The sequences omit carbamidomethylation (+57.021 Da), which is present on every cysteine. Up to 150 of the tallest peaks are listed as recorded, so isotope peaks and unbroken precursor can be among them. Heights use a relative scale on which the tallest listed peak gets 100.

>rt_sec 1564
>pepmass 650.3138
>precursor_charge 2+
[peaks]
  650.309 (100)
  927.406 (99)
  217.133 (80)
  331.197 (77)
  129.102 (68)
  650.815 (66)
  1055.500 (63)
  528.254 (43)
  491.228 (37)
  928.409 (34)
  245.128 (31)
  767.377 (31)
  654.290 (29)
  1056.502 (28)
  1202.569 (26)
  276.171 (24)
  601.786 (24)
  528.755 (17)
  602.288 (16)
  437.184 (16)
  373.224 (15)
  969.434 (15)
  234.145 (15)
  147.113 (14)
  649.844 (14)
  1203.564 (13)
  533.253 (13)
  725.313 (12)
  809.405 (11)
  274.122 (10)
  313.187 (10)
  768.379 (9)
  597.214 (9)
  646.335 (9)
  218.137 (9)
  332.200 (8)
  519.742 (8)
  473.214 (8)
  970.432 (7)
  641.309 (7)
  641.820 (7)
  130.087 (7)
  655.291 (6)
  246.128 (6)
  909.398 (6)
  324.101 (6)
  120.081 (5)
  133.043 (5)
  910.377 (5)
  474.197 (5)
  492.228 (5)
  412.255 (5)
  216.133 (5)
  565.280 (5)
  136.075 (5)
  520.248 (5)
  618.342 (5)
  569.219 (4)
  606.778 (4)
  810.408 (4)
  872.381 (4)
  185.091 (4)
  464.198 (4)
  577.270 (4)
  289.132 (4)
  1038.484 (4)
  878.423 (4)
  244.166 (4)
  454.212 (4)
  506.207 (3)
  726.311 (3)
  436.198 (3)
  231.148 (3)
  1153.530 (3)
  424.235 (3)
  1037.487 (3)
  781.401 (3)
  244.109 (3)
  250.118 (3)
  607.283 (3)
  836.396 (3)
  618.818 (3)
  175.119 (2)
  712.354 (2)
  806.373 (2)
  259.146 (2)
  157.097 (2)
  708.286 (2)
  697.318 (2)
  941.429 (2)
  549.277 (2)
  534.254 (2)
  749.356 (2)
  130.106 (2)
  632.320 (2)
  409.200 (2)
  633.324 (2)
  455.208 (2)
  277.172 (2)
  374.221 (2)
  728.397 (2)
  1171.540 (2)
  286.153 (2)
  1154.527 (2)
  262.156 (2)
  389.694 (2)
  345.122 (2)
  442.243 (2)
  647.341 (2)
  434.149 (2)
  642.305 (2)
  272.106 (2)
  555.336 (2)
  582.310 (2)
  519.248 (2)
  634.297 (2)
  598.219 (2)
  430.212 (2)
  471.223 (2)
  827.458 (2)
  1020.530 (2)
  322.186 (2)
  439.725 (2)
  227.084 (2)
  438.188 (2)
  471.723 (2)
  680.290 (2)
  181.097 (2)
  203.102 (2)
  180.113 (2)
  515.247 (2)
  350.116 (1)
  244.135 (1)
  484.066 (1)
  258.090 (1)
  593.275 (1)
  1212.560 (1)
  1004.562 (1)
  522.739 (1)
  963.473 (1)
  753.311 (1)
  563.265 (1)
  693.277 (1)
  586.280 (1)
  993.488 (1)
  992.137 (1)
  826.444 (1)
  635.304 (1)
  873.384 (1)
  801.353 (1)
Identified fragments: [(147.113, "y1+ +K"), (234.145, "y2+ +S"), (331.197, "y3+ +P"), (491.228, "y4+ +C"), (654.290, "y5+ +Y"), (767.377, "y6+ +L"), (927.406, "y7+ +C"), (1055.500, "y8+ +K"), (528.254, "y8++"), (1202.569, "y9+ +F"), (601.786, "y9++"), (245.128, "b2+ +PF"), (373.224, "b3+ +K"), (533.253, "b4+ +C"), (646.335, "b5+ +L"), (809.405, "b6+ +Y"), (969.434, "b7+ +C"), (129.102, "y1-H2O+"), (130.087, "y1-NH3+"), (216.133, "y2-H2O+"), (313.187, "y3-H2O+"), (473.214, "y4-H2O+"), (474.197, "y4-NH3+"), (909.398, "y7-H2O+"), (910.377, "y7-NH3+"), (1037.487, "y8-H2O+"), (1038.484, "y8-NH3+"), (519.248, "y8-H2O++"), (519.742, "y8-NH3++"), (593.275, "y9-NH3++"), (515.247, "b4-H2O+"), (217.133, "a2+"), (618.342, "a5+"), (781.401, "a6+"), (641.309, "precursor-H2O++"), (157.097, "PS-CO internal"), (185.091, "PS internal"), (246.128, "CL-CO internal"), (258.090, "CP internal"), (274.122, "CL internal"), (276.171, "FK internal"), (289.132, "KC internal"), (324.101, "YC internal"), (345.122, "CPS internal"), (436.198, "FKC internal"), (437.184, "CLY internal"), (565.280, "KCLY internal"), (597.214, "CLYC internal"), (120.081, "imm(F)"), (133.043, "imm(C(cam))"), (136.075, "imm(Y)"), (130.106, "y1-H2O+ isotope"), (218.137, "a2+ isotope"), (277.172, "FK internal isotope"), (332.200, "y3+ isotope"), (438.188, "CLY internal isotope"), (492.228, "y4+ isotope"), (520.248, "y8-NH3++ isotope"), (528.755, "y8++ isotope"), (534.254, "b4+ isotope"), (598.219, "CLYC internal isotope"), (602.288, "y9++ isotope"), (647.341, "b5+ isotope"), (655.291, "y5+ isotope"), (768.379, "y6+ isotope"), (810.408, "b6+ isotope"), (928.409, "y7+ isotope"), (970.432, "b7+ isotope"), (1056.502, "y8+ isotope"), (1203.564, "y9+ isotope")]
Rank 1: PFKCLYCPSK [very high]
PTMs: only the fixed ones; Elemental formula: C59H90N14O15S2; Theoretical neutral mass: 1298.6152 Da; Residues the ladder does not order: none

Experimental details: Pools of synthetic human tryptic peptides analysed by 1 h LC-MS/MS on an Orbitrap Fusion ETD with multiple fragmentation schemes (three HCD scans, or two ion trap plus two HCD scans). Sample details: run type: standard. The method of fragmentation was HCD. These are synthetic peptides, not a digest.